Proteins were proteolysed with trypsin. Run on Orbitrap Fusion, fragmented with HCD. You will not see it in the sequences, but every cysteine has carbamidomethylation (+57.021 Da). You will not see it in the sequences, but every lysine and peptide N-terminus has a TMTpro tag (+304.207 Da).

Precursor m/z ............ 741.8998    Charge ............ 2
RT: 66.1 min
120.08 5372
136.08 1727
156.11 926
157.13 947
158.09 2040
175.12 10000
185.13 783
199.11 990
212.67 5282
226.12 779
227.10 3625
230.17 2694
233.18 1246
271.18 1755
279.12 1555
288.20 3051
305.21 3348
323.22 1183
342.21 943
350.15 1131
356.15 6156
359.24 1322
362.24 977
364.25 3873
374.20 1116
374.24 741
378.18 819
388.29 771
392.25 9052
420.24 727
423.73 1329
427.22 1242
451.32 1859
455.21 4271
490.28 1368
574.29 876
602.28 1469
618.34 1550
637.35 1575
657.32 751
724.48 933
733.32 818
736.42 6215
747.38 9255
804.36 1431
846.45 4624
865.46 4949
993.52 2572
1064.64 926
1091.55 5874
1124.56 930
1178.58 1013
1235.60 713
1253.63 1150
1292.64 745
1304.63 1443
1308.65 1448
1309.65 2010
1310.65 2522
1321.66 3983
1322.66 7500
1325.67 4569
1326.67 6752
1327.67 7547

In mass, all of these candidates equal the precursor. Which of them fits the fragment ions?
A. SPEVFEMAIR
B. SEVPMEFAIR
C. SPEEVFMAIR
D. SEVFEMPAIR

Result: C, SPEEVFMAIR.

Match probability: 0.99
Annotated peaks: 120.08 is F immonium | 157.13 is internal AI-CO | 158.09 is y1-NH3 | 175.12 is y1 | 185.13 is internal AI | 199.11 is internal PE-CO | 227.10 is internal PE | 271.18 is y2-NH3 | 279.12 is internal FM | 288.20 is y2 | 305.21 is tag ion | 342.21 is y3-NH3 | 350.15 is internal FMA | 356.15 is internal PEE | 359.24 is y3 | 364.25 is a1 | 378.18 is internal VFM | 392.25 is b1 | 455.21 is internal PEEV | 490.28 is y4 | 602.28 is internal PEEVF | 618.34 is b3 | 637.35 is y5 | 733.32 is internal PEEVFM | 736.42 is y6 | 747.38 is b4 | 846.45 is b5 | 865.46 is y7 | 993.52 is b6 | 1091.55 is y9 | 1124.56 is b7